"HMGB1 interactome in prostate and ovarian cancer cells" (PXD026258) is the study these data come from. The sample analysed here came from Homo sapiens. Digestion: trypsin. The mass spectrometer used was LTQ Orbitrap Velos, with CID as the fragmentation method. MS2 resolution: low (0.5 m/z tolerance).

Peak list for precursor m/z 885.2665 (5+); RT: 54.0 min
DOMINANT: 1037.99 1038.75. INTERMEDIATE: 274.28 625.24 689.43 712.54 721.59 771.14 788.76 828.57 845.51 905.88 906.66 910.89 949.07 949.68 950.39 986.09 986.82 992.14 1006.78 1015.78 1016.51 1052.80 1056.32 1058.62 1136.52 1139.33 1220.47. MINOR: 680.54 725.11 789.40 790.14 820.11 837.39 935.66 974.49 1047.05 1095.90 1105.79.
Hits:
#1 KLHEEEIQELQAQIQEQHVQIDVDVSKPDLTAALRDVR via the M+1 peak (0.85)
Mods: none
Calculated mass: 4420.2987 Da
Explained intensity: 55%
Protein: Vimentin (VIM, P08670)
Residues: 236-273
Precursor neutral mass: 4421.296 Da (M+1 peak)
Interpreted peaks: 274.28 = y2, 625.24 = b10++, 689.43 = b11++, 721.59 = y13++, 725.11 = b12++, 771.14 = y14++ or b19+++, 828.57 = y15++, 845.51 = b14++, 935.66 = y17++, 949.68 = y25+++, 992.14 = y26+++ or y18++, 1015.78 = y27+++, 1037.99 = b17++, 1056.32 = y19++, 1058.62 = y28+++, 1095.90 = y29+++, 1105.79 = y20++, 1136.52 = b9, 1139.33 = y30+++, 1220.47 = b20++